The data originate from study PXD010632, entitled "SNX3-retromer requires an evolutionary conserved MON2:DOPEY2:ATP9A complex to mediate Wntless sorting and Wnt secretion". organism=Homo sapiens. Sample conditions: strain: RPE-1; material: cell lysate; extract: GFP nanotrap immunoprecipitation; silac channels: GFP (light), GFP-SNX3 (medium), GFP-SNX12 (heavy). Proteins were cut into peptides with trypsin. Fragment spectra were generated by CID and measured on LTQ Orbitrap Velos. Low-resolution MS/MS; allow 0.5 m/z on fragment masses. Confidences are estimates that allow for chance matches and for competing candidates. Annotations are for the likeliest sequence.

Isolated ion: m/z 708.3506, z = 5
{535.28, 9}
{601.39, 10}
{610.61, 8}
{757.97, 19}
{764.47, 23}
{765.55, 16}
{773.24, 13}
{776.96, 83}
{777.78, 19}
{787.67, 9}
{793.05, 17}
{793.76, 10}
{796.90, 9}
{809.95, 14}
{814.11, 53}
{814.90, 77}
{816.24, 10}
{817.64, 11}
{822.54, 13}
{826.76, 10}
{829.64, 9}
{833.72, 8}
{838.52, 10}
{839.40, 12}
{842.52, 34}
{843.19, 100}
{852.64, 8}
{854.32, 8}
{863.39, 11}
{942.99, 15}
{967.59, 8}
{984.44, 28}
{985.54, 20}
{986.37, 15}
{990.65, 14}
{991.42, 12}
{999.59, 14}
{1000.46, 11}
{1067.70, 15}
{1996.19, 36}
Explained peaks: 601.39 y5 | 757.97 y18+++ | 764.47 y6 | 776.96 y19+++ | 796.90 y13++ | 863.39 y7 | 942.99 y15++ | 967.59 b9-NH3 | 984.44 b9 | 985.54 b9 iso1 | 990.65 y25+++ or y16-H2O++ | 999.59 y16++ | 1067.70 y17++
ID: GIDFK[+8.0142]EDGNILGHK[+8.0142]LEYNYNSHNVYIM[+15.9949]ADK[+8.0142]
Probability correct: 0.90
PTMs: a heavy SILAC label on K5, a heavy SILAC label on K14, oxidation on M27 and a heavy SILAC label on K30; Formula: C138[13C]18H233N35[15N]6O50S; Calculated mass: 3536.7097 Da; Precursor mass error: +2.0 ppm; Explained intensity: 33%; Bonds covered: 10 of 29; Organism: Aequorea victoria